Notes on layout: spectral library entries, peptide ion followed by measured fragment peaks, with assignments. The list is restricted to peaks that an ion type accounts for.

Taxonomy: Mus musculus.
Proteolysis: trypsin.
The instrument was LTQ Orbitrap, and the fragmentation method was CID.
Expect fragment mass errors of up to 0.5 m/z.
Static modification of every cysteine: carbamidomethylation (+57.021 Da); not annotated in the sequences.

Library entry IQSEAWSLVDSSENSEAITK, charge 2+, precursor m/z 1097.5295
(1180.62,10000) y11
(1479.86,8667) y14
(1181.62,7231) y11 isotope
(1279.60,7104) y12
(1065.52,6201) y10
(1480.72,4646) y14 isotope
(1066.47,3857) y10 isotope
(1014.65,3137) b9
(1392.72,3103) y13
(1393.88,3000) y13 isotope
(996.69,2664) b9-H2O
(1665.90,2551) y15
(897.61,2471) b8-H2O
(978.54,2198) y9
(891.66,2095) y8
(1666.88,1941) y15 isotope
(979.61,1741) y9 isotope
(1947.95,1682) b18 isotope
(1953.02,1580) y18
(1946.99,1558) b18
(915.59,1426) b8
(1129.78,1350) b10
(1462.75,1337) y14-NH3
(1736.86,1260) y16
(715.46,1218) b6
(1130.61,1191) b10 isotope
(1834.86,1180) b17 isotope
(432.31,1002) y4
(784.53,989) b7-H2O
(697.50,978) b6-H2O
(1930.99,969) b18-NH3 isotope
(892.61,950) y8 isotope
(1833.86,942) b17
(648.57,899) y6
(1303.70,891) b12
(977.01,867) y18++
(1432.87,855) b13
(1111.65,809) b10-H2O
(1262.71,762) y12-NH3
(916.61,737) b8 isotope
(1015.62,714) b9 isotope
(1285.84,675) b12-H2O
(1745.77,675) b16-NH3
(1929.96,671) b18-NH3
Estimated probability: 0.99

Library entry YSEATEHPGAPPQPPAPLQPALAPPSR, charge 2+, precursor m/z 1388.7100
(1734.09,10000) y17
(1735.00,8896) y17 isotope
(1043.51,7573) b10
(1960.14,5522) y20 isotope
(1411.88,5176) y14
(1412.83,4404) y14 isotope
(1959.15,4119) y20
(1365.64,3989) b13
(1044.52,3943) b10 isotope
(818.42,3457) b7
(867.72,2844) y17++
(1366.60,2111) b13 isotope
(1146.86,1578) y11
(1637.04,1312) y16
(790.52,1089) y8-H2O
(808.63,1072) y8
(1199.43,1013) y24++
(936.75,890) y9
(819.47,858) b7 isotope
(1147.78,796) y11 isotope
(1015.46,708) a10
(1314.83,661) y13
(1539.92,611) y15
(1638.01,594) y16 isotope
(1630.83,493) b16
(456.36,492) y4
(1025.50,425) b10-H2O
(800.40,416) b7-H2O
(954.55,411) b9-H2O
(1631.81,400) b16 isotope
(1968.89,359) b19
(1862.22,322) y19
(1217.77,295) y12
(1347.73,285) b13-H2O
Estimated probability: 0.99